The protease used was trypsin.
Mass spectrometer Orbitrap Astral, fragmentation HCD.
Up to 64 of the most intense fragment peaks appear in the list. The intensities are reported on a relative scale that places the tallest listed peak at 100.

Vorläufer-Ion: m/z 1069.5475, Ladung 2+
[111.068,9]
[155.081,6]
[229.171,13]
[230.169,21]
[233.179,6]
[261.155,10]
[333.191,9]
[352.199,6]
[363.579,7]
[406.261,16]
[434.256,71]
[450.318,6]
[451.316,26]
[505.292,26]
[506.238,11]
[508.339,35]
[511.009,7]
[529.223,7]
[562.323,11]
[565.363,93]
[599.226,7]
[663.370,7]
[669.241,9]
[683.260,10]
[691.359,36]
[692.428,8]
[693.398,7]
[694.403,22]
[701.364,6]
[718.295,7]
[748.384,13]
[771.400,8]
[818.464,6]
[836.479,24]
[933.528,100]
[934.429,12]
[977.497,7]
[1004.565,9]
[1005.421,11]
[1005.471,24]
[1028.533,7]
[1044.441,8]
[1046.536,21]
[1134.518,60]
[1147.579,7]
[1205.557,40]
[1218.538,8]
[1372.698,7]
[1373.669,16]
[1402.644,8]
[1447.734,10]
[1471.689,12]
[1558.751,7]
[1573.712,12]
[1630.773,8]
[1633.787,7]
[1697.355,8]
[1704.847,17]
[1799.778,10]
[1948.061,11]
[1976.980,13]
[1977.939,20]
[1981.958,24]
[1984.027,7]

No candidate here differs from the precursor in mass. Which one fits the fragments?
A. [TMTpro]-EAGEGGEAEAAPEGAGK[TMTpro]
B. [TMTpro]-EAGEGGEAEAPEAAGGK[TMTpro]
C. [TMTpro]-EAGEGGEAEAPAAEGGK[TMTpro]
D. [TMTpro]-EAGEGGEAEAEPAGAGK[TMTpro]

C, peptide [TMTpro]-EAGEGGEAEAPAAEGGK[TMTpro].

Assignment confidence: 99%
Explained peaks: 406.261 -> a1; 434.256 -> b1; 451.316 -> y1; 505.292 -> b2; 508.339 -> y2; 562.323 -> b3; 565.363 -> y3; 691.359 -> b4; 694.403 -> y4; 748.384 -> b5; 818.464 -> y6-H2O; 836.479 -> y6; 933.528 -> y7; 934.429 -> b7; 1004.565 -> y8; 1005.471 -> b8; 1134.518 -> b9; 1205.557 -> b10; 1372.698 -> y12-H2O; 1373.669 -> b12; 1447.734 -> y13; 1558.751 -> y14-H2O; 1573.712 -> b14; 1630.773 -> b15; 1633.787 -> y15; 1704.847 -> y16